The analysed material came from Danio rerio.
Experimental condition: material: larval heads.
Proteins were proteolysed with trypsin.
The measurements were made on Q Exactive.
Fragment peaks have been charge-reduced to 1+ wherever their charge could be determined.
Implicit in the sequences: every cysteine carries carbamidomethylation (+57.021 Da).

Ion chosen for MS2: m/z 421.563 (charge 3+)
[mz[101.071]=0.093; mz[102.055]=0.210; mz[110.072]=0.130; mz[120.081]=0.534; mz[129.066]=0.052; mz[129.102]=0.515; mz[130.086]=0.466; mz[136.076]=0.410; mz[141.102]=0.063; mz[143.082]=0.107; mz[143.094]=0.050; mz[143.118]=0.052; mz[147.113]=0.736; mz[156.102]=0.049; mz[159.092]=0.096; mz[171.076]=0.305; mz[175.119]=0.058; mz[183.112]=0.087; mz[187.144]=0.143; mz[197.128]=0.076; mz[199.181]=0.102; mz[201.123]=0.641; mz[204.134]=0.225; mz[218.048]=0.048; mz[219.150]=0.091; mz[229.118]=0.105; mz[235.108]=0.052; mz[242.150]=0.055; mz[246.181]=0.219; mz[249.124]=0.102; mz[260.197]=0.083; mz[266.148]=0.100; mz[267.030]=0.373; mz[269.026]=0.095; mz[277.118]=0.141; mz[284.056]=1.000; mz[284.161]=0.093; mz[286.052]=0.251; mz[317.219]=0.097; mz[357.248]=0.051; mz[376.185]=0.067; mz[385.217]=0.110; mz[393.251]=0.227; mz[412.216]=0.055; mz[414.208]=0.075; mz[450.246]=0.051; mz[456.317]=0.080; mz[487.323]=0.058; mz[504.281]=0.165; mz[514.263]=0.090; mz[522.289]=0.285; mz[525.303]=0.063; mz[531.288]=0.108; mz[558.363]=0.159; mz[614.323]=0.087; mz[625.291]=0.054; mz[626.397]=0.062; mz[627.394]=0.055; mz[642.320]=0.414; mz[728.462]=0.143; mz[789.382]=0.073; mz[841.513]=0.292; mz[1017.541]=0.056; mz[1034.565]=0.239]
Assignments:
147.113	y1
246.181	y2
393.251	y3
197.128	y3 2+
522.289	y4
1034.565	y8
229.118	b2
385.217	b3
514.263	b4
642.320	b5
129.102	y1-H2O
130.086	y1-NH3
504.281	y4-H2O
1017.541	y8-NH3
249.124	b4-NH3 2+
625.291	b5-NH3
201.123	a2
614.323	a5
277.118	internal EF
376.185	internal VEF
414.208	internal REQ
101.071	Q immonium
102.055	E immonium
120.081	F immonium
Candidate: DLREQVEFVK (99%)
Mods: none; Elemental formula: C56H91N15O18; Calculated monoisotopic mass: 1261.6667 Da; Explained intensity: 51%; Protein: Laminin subunit beta-1 (lamb1a, Q8JHV7); Protein positions: 1298-1307; Stretches of unproven order: D1-L2